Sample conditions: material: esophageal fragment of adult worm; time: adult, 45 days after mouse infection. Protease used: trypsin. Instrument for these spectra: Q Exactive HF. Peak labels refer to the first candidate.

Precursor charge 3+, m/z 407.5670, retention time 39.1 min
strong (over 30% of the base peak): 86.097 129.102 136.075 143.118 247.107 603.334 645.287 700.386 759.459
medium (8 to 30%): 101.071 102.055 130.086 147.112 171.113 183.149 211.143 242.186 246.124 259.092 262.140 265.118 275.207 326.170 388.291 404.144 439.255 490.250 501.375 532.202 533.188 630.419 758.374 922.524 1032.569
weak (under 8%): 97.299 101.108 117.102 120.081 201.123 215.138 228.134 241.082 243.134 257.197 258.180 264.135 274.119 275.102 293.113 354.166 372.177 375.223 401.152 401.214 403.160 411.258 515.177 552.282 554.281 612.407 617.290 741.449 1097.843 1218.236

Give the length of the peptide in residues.
It has 10 residues.

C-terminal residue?
Residue: lysine (K).

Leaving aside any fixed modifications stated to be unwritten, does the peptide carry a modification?
No, nothing to report.

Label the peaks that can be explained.
y1 +K 147.11, y2 +K 275.21, y3 +L 388.29, y4 +L 501.38, y5 +E 630.42, y6 +E 759.46, y7 +Y 922.52, b2 +AV 171.11, y1-H2O 129.10, y1-NH3 130.09, y2-H2O 257.20, y2-NH3 258.18, y5-H2O 612.41, y6-H2O 741.45, y8-H2O 1032.57, a2 143.12, internal EL-CO 215.14, internal VQ 228.13, internal EE-H2O 241.08, internal LK 242.19, internal EL 243.13, internal EE 259.09, internal YE-CO 265.12, internal YE-H2O 275.10, internal YE 293.11, internal EEL-H2O 354.17, internal EEL 372.18, immonium L/I 86.10, immonium Q 101.07, immonium K 101.11, immonium E 102.06, immonium Y 136.08

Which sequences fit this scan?
AVQYEELLKK (prob. 99%)
Probably co-isolated: IPIDIDK, 2+, precursor 407.24. Ions: b2 211.14, y2 262.14, y3 375.22, b4 439.26, y4 490.25, y5 603.33, y6 700.39